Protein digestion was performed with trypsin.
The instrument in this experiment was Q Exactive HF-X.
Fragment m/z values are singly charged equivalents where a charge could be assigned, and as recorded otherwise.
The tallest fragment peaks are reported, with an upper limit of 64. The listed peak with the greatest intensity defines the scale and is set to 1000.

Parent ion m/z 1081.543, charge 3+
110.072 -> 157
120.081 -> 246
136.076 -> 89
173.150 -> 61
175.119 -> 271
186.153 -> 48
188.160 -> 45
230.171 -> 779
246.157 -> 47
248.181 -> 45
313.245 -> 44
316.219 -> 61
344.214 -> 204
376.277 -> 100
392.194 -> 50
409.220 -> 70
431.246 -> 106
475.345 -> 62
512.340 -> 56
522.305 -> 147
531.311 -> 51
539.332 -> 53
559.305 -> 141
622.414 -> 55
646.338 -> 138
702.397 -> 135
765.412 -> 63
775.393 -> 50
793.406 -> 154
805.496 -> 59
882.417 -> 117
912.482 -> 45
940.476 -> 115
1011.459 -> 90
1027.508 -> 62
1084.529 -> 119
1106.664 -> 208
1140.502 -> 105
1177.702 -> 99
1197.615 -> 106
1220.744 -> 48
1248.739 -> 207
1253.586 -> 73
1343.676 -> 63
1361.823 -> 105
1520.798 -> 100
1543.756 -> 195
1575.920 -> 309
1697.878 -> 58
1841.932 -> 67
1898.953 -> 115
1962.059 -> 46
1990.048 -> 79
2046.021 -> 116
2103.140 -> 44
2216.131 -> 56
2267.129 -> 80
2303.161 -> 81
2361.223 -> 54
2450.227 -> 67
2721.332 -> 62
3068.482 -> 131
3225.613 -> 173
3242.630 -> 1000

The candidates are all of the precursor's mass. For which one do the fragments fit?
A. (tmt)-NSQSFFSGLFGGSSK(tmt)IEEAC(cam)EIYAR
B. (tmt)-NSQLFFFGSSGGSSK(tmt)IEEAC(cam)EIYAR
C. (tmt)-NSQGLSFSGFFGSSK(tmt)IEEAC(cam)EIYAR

Option A.

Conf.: secure, 99%
Annotation:
- precursor, 3242.63
- tag ion, 230.17
- y(1), 175.12
- F immonium, 120.08
- b(1), 344.21
- b(5), 793.41
- y(4), 522.31
- b(3), 559.31
- b(4), 646.34
- b(8), 1084.53
- y(7), 882.42
- y(16), 2046.02
- b(6), 940.48
- y(15), 1898.95
- b(2), 431.25
- b(9), 1197.62
- y(9), 1140.50
- y(8), 1011.46
- Y immonium, 136.08
- y(19), 2303.16
- b(15), 1990.05
- y(10), 1253.59
- y(3), 409.22
- y(14), 1841.93
- y(20), 2450.23
- a(5), 765.41
- b(21), 2721.33
- b(7), 1027.51
- a(1), 316.22
- y(12), 1697.88
- y(18), 2216.13
- b(18), 2361.22
- a(3), 531.31
- y(3)-17, 392.19
- b(5)-18, 775.39
- y(2), 246.16
- a(15), 1962.06
- a(6), 912.48
- b(16), 2103.14